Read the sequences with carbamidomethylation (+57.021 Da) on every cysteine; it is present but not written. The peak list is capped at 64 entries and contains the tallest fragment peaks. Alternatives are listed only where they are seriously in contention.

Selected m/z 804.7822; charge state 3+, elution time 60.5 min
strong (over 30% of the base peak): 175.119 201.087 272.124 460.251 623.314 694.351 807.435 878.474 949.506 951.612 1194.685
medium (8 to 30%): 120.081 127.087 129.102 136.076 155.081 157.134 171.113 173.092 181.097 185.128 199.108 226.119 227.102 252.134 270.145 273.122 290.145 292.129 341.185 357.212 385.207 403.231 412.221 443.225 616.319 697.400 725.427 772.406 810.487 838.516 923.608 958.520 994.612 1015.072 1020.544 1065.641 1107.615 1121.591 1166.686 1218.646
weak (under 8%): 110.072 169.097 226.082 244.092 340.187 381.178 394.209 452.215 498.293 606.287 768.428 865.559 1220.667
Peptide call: AGLN[+0.9840]VLRIINEPTAAAIAYGLDR
Estimated confidence: 98%
Alternatives: nothing close
Modified residues: deamidation on N4
Calculated mass: 2411.3173 Da
Intensity explained: 71%
Precursor neutral mass: 2411.325 Da
Order not fixed by the main ion series: A1-R7, I9-N10
Peak assignments: 694.351 -> y6+ | 623.314 -> y5+ | 807.435 -> y7+ | 460.251 -> y4+ | 878.474 -> y8+ | 1194.685 -> b11+ | 175.119 -> y1+ | 949.506 -> y9+ | 1065.641 -> b10+ | 155.081 -> int(TA-H2O) | 181.097 -> int(PT-H2O) | 725.427 -> b7+ | 136.076 -> immonium Y | 173.092 -> int(TA) | 838.516 -> b8+ | 1020.544 -> y10+ | 1218.646 -> y12+ | 252.134 -> int(PTA-H2O) | 1166.686 -> a11+ | 412.221 -> int(PTAAA) | 1121.591 -> y11+ | 273.122 -> y2-NH3+ | 385.207 -> int(GLN[+0.9840]V) | 403.231 -> y3+ | 199.108 -> int(PT) | 292.129 -> int(AYG) | 157.134 -> int(AI-CO) | 227.102 -> int(EP) | 290.145 -> y2+ | 270.145 -> int(PTA) | 185.128 -> int(AI) | 443.225 -> y4-NH3+ | 171.113 -> int(GL) | 226.082 -> int(NE-H2O) | 244.092 -> int(NE) | 606.287 -> y5-NH3+

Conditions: Biological source: Homo sapiens. Fragmentation = HCD.